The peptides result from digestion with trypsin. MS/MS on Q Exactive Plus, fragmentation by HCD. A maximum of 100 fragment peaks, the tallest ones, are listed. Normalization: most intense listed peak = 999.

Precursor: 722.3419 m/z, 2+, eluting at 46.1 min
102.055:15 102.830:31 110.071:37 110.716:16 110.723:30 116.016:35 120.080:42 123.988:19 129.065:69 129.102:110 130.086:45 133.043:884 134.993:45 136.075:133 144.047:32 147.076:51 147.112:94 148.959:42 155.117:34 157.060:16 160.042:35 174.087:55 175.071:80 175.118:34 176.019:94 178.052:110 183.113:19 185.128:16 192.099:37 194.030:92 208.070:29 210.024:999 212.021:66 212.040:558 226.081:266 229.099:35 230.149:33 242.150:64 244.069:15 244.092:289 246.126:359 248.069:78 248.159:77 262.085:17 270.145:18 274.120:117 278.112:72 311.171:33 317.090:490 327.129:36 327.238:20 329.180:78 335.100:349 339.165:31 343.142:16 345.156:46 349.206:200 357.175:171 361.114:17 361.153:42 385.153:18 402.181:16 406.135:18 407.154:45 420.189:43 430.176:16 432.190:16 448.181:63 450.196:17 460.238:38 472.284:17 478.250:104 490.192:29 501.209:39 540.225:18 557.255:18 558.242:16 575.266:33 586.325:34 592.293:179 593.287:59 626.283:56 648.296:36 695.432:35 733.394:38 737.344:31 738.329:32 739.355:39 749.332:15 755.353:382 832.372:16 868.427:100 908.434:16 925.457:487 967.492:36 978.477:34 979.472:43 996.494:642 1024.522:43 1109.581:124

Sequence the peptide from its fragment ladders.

Precursor at m/z 722.3419 and 2+, hence neutral mass 1442.669 Da.

Reading the y ions from the C-terminus, with water plus a proton (19.018) as the start:
y1 147.112: +128.094 = K
y2 248.159: +101.047 = T
y3 349.206: +101.047 = T
y4 478.250: +129.044 = E
y5 592.293: +114.043 = N
y6 755.353: +163.060 = Y
y8 925.457: +170.104 = a gap (could be A + V, or G + L/I, in either order)
y9 996.494: +71.037 = A
y10 1109.581: +113.087 = L/I
Whole peptide (MH+) minus the last y ion: 334.10 = an unread stretch

b series, reading in from the N-terminus, initial value a proton (1.007):
b2 175.071: +174.064 = perhaps S + S
b3 335.100: +160.029 = C(+57.02)
b4 448.181: +113.081 = L/I

What the steps support is [174.064 Da]C[Carbamidomethyl]LA[170.104 Da]YNETTK; they leave the rest open. Any L could be I.

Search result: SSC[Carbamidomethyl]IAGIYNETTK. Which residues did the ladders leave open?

174.064 = SS (calculated 174.064)
170.104 = GI (calculated 170.106)
Total: 1442.671 Da calculated, 1442.669 Da from the precursor.

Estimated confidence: very high
Ions assigned: y1 = 147.112; y2 = 248.159; y3 = 349.206; y4 = 478.250; y5 = 592.293; y6 = 755.353; y8 = 925.457; y9 = 996.494; y10 = 1109.581; b2 = 175.071; b3 = 335.100; b4 = 448.181; y1-H2O = 129.102; y1-NH3 = 130.086; y2-H2O = 230.149; y4-H2O = 460.238; y5-NH3 = 575.266; y6-H2O = 737.344; y6-NH3 = 738.329; y8-NH3 = 908.434; y9-H2O = 978.477; y9-NH3 = 979.472; b2-H2O = 157.060; b3-H2O = 317.090; b4-H2O = 430.176; b5-H2O = 501.209; a2 = 147.076; a4 = 420.189; internal IAG = 242.150; internal SC[Carbamidomethyl]I-H2O = 343.142; internal C[Carbamidomethyl]IA = 345.156; internal SC[Carbamidomethyl]I = 361.153; internal C[Carbamidomethyl]IAG = 402.181; internal YNE = 407.154; internal SC[Carbamidomethyl]IA = 432.190; imm E = 102.055; imm C(cam) = 133.043; imm Y = 136.075